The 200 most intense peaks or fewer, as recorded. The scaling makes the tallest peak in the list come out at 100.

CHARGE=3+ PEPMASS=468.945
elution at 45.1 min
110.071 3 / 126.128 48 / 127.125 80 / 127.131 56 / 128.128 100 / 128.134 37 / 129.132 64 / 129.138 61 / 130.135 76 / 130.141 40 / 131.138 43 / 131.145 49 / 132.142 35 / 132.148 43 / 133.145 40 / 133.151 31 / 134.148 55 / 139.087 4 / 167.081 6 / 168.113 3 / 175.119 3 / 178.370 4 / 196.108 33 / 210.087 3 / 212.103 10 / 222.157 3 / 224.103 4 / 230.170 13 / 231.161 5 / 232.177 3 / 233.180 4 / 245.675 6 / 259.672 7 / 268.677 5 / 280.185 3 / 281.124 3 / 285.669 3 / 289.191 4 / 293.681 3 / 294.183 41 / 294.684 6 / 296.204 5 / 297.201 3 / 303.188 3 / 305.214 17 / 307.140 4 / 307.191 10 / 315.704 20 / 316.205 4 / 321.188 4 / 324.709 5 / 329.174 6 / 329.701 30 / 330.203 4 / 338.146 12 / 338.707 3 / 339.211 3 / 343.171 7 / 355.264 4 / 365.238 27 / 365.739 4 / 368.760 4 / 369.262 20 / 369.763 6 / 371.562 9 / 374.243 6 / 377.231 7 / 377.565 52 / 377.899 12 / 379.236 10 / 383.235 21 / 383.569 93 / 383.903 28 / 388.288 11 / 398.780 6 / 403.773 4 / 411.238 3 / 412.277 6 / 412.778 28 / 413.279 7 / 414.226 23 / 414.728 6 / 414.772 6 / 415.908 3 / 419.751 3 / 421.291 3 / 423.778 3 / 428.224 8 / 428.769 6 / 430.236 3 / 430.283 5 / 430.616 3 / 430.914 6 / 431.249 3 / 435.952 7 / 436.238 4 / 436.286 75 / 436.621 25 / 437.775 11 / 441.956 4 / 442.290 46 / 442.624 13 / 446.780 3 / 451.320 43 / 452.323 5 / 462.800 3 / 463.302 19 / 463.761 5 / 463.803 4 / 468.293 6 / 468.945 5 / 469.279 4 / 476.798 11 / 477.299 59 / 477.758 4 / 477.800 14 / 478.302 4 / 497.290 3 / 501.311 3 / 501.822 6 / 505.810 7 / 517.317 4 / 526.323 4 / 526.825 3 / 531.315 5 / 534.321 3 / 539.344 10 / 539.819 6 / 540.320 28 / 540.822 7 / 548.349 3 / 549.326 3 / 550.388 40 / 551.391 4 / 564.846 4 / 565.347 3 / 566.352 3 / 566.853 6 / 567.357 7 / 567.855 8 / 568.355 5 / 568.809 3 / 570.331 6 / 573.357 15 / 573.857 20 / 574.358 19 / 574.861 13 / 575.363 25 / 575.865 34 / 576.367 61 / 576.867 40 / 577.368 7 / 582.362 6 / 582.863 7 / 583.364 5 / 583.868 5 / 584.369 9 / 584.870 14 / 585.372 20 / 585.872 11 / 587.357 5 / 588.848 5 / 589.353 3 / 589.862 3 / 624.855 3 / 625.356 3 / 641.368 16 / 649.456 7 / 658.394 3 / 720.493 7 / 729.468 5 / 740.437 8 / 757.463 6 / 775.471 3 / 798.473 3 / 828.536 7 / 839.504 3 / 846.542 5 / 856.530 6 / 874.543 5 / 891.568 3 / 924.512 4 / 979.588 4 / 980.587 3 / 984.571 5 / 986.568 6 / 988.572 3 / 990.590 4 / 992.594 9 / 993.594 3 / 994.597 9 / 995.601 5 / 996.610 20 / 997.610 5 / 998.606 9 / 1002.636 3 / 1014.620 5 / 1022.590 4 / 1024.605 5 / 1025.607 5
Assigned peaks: reporter ion 128.13 | reporter ion 127.13 | reporter ion 130.14 | p-H3PO4^3 436.29 | reporter ion 129.13 | reporter ion 129.14 | reporter ion 127.13 | reporter ion 134.15 | reporter ion 131.15 | reporter ion 126.13 | y1 451.32 | reporter ion 131.14 | reporter ion 132.15 | b3-H3PO4^2 294.18 | reporter ion 133.15 | reporter ion 130.14 | y2 550.39 | reporter ion 128.13 | reporter ion 132.14 | reporter ion 133.15 | b4-H3PO4^2 329.70 | p-H3PO4^3 isotope 436.62 | cleaved tag 305.21 | b5-H3PO4^2 379.24 | b5^2 428.22 | b3^2 343.17 | y3 649.46 | y4 720.49 | b2^2 259.67 | b6-H3PO4^2 428.77 | b5-H3PO4 757.46 | b3-H3PO4^2 isotope 294.68 | b6-H3PO4 856.53 | y6-H3PO4 846.54 | b1^2 231.16 | p^3 468.95 | b3-H3PO4 587.36 | y1 isotope 452.32 | b4-H3PO4^2 isotope 330.20 | y2 isotope 551.39 | b6^2 477.76 | p^3 isotope 469.28 | b4-H3PO4 658.39 | b2-NH3 501.31
Rank 1: (tmtpro)-RGS(ph)AVVK(tmtpro) - very strong
Modified residues: a TMTpro tag on the N-terminus, phosphorylation on S3 and a TMTpro tag on K7 | Theoretical neutral mass: 1403.8147 Da | Residues whose order the peaks leave open: none

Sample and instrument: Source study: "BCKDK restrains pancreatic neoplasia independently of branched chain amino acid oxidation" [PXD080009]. Sample species: Mus musculus. Conditions of this sample: material: pancreas tissue; extract: phosphopeptide enrichment (Fe-NTA). The enzyme used for digestion was trypsin. Which instrument and fragmentation? Orbitrap Fusion Lumos and HCD.